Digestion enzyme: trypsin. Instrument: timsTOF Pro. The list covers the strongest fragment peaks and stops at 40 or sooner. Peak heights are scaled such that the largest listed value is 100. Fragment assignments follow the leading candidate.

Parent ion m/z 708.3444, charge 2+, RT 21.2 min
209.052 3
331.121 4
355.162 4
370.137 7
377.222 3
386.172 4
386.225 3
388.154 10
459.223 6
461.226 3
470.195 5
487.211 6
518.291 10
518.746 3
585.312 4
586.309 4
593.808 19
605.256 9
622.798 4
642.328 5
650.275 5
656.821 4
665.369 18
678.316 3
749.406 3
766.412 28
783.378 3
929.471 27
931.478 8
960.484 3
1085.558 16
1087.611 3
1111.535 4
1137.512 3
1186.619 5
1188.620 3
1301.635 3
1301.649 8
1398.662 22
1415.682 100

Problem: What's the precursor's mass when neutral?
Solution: Take the m/z, subtract 1.00728, multiply what remains by 2, and you get 1414.674 Da.

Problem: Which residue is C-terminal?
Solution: It is lysine (K).

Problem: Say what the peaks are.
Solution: 331.121 -> b3, 370.137 -> b4-H2O, 470.195 -> b5-NH3, 487.211 -> b5, 518.291 -> y4, 593.808 -> y10²⁺, 642.328 -> y11-H2O²⁺, 650.275 -> b6, 665.369 -> y5, 766.412 -> y6, 929.471 -> y7, 1085.558 -> y9, 1137.512 -> b10-NH3, 1186.619 -> y10, 1301.635 -> y11, 1415.682 -> prec

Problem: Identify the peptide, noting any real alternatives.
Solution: NDTGVYTFKQDK
Assignment confidence: 99%
Next best: nothing close

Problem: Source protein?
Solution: Aminopeptidase N (BKM63_08735, A0A1J7CTG6), residues 199 to 210; number of other genes with the same peptide: 1.